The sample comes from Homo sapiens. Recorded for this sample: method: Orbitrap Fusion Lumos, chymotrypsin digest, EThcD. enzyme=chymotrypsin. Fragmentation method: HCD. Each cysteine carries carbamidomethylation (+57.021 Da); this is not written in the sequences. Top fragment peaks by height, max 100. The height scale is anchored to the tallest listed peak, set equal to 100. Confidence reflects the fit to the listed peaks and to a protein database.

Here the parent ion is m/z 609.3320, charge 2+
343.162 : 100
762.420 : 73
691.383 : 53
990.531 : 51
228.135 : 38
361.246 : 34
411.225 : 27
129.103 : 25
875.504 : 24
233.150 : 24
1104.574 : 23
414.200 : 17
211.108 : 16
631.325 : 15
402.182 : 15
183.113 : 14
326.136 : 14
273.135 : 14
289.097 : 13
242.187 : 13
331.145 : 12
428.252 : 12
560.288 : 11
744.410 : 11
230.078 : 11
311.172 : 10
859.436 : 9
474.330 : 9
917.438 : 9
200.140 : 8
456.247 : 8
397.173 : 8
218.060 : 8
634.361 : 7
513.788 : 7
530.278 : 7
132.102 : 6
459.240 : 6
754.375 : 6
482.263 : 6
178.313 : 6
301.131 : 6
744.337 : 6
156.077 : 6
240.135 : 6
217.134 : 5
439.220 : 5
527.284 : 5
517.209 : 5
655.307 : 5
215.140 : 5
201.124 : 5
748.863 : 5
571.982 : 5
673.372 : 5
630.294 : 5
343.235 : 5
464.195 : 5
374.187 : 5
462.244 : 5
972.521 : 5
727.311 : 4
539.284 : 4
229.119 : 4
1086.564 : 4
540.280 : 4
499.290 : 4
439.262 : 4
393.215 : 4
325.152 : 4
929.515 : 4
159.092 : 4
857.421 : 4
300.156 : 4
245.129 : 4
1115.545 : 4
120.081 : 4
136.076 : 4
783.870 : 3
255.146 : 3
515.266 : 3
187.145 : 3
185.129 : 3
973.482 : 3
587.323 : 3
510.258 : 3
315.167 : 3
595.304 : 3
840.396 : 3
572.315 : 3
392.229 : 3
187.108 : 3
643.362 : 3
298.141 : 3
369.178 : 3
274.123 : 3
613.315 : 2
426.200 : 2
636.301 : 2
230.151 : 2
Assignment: LNDLAGCIKTL (confidence 99%)
Formula: C52H92N14O17S
Calculated monoisotopic mass: 1216.6486 Da
Precursor error: +0.7 ppm
Share of listed intensity explained: 69%
Bonds covered: 10 of 10
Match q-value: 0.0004
Observed mass: 1216.649 Da
Explained peaks:
y1	132.102
LA internal	185.129
a2	200.140
DL-CO internal	201.124
b2-NH3	211.108
y2-H2O	215.140
GC internal	218.060
b2	228.135
DL internal	229.119
ND internal	230.078
KT internal	230.151
y2	233.150
IK internal	242.187
CI internal	274.123
AGC internal	289.097
DLA internal	300.156
a3	315.167
b3-H2O	325.152
b3-NH3	326.136
GCI internal	331.145
b3	343.162
y3-H2O	343.235
y3	361.246
LAGC internal	402.182
NDLA internal	414.200
a4	428.252
b4-NH3	439.220
b4	456.247
GCIK internal	459.240
y4	474.330
a5	499.290
b5-NH3	510.258
b5	527.284
y5	634.361
y6-H2O	673.372
y6	691.383
b7-NH3	727.311
b7	744.337
y7-H2O	744.410
y7	762.420
b8-NH3	840.396
b8	857.421
y8	875.504
y9-H2O	972.521
y9	990.531
b10	1086.564
y10	1104.574